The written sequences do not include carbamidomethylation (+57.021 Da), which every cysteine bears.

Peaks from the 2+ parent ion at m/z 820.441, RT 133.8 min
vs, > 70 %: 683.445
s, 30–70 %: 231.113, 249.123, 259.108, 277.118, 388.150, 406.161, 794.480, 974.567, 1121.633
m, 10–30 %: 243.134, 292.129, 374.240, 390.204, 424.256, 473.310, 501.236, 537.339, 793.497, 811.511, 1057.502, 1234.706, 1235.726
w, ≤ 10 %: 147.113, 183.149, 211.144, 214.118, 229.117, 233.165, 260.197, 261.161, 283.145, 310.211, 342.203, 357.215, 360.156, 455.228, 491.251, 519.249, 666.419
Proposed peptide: EFELFYQPIVNLK (confident)
Matched intensity: 85%
Bond coverage: 10 of 12
Precursor neutral mass: 1638.867 Da
Order not shown by the fragments: E1-F2, P8-I9
Peak assignments:
* 147.113 = y1
* 260.197 = y2
* 374.240 = y3
* 473.310 = y4
* 683.445 = y6
* 811.511 = y7
* 974.567 = y8
* 1121.633 = y9
* 277.118 = b2
* 406.161 = b3
* 519.249 = b4
* 357.215 = y3-NH3
* 666.419 = y6-NH3
* 794.480 = y7-NH3
* 259.108 = b2-H2O
* 388.150 = b3-H2O
* 501.236 = b4-H2O
* 249.123 = a2
* 491.251 = a4
* 183.149 = internal-PI-CO
* 211.144 = internal-PI
* 214.118 = internal-VN
* 233.165 = internal-LF-CO
* 243.134 = internal-EL
* 261.161 = internal-LF
* 292.129 = internal-YQ
* 310.211 = internal-PIV
* 390.204 = internal-FEL
* 424.256 = internal-PIVN
* 537.339 = internal-PIVNL

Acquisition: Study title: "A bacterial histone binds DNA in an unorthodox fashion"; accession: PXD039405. Conditions of this sample: organism: Bdellovibrio bacteriovorus; material: cells; extract: whole cell extract; method: Q Exactive, HCD, 120 min gradient. Protease used: trypsin. Spectra were acquired by HCD fragmentation.